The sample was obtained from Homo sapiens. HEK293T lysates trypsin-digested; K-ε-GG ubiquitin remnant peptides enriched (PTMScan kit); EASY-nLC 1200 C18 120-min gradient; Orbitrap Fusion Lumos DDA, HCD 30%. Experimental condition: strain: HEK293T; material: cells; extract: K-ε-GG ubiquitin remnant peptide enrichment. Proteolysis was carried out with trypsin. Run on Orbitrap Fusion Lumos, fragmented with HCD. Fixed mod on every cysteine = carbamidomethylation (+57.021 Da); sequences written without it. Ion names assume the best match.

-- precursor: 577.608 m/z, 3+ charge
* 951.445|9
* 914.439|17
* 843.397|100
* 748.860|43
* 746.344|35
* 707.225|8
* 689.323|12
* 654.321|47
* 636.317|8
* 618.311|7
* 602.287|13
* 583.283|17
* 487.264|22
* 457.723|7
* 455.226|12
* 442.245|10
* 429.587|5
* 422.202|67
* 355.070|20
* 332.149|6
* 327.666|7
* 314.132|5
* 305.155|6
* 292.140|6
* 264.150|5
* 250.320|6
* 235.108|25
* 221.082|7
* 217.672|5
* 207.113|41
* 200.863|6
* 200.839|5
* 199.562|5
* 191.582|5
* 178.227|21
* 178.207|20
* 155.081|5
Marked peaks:
487.264,y_4
602.287,y_5 +D
746.344,y_7 +GS
843.397,y_8 +P
422.202,y_8(2+)
914.439,y_9 +A
457.723,y_9(2+)
748.860,y_13(2+)
235.108,b_2 +YA
689.323,b_5 +PDK[+114.0429]
207.113,a_2
155.081,internal PG
442.245,internal K[+114.0429]QA
455.226,internal PDK[+114.0429]
583.283,internal PDK[+114.0429]Q
654.321,internal PDK[+114.0429]QA
ID: YAPDK[+114.0429]QAPGSDSQPR (99%)
Calculated mass: 1729.8020 Da; Explained intensity: 73%; Source protein: Sphingomyelin phosphodiesterase 4 (SMPD4, Q9NXE4); Order not shown by the fragments: Y1-A2, P3-K5, G9-S10, S12-R15